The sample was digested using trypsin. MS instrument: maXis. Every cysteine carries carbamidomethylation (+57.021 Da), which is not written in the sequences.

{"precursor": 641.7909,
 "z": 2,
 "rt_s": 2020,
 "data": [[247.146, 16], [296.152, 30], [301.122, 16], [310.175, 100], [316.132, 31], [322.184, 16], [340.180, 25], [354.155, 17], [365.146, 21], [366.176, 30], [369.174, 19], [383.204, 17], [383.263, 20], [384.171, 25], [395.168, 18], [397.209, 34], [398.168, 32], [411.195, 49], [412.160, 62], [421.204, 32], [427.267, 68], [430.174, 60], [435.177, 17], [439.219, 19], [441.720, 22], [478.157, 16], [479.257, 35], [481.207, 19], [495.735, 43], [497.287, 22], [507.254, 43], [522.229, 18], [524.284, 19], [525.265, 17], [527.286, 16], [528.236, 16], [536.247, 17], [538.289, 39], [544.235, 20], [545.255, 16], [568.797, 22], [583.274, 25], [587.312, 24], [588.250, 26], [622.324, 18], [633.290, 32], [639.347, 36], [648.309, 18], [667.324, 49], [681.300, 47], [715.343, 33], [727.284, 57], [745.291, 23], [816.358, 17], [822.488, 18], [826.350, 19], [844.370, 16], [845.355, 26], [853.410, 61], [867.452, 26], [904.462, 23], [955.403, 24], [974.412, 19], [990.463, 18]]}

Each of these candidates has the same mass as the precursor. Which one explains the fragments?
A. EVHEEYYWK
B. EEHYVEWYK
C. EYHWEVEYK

(C)
Series b and y, matched ions: 1 for A, 1 for B and 10 for C.

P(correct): 99%
Marked peaks: y2 (310.175); b3-H2O (412.160); y6 (853.410); b3 (430.174); b5-H2O (727.284); y5 (667.324); y7^2 (495.735); y4 (538.289); y3-H2O (421.204); b7-H2O (955.403); b5 (745.291); int WEVE (544.235); b6-H2O (826.350); y3 (439.219); y7 (990.463); b6 (844.370)